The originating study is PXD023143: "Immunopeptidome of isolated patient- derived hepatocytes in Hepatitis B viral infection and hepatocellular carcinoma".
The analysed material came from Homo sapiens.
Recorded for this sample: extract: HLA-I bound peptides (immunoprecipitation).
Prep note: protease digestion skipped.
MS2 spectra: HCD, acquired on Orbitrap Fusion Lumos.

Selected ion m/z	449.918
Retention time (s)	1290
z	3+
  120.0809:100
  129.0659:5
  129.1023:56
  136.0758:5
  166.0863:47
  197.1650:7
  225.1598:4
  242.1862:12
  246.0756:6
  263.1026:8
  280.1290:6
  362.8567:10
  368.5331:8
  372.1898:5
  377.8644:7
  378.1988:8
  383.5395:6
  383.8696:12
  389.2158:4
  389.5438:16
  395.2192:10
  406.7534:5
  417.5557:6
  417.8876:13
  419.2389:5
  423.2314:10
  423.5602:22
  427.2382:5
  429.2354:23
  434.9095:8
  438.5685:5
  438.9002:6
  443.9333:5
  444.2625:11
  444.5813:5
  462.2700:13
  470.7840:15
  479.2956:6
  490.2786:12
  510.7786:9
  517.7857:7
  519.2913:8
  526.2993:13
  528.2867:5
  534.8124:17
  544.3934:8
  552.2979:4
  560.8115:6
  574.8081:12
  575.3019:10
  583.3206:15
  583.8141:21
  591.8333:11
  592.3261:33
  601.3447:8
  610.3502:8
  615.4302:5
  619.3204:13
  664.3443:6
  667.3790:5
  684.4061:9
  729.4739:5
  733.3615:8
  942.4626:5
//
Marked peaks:
- imm(F), 120.0809
- y1, 166.0863
- b2-NH3, 225.1598
- b2, 242.1862
- y2-NH3, 263.1026
- y2, 280.1290
- b7++, 406.7534
- b8-NH3++, 462.2700
- b8++, 470.7840
- b9-NH3++, 526.2993
- b9++, 534.8124
- b10-NH3++, 583.3206
- b10++, 591.8333
- y5, 664.3443
- b6-NH3, 667.3790
- b6, 684.4061
Peptide: KLKEANKQQNF
Est. probability: 99%
Modified residues: none | Share of listed intensity explained: 37% | Bond coverage: 6 of 10 | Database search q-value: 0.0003 | Neutral mass: 1346.732 Da | Residues whose order the peaks leave open: K1-L2, K3-N6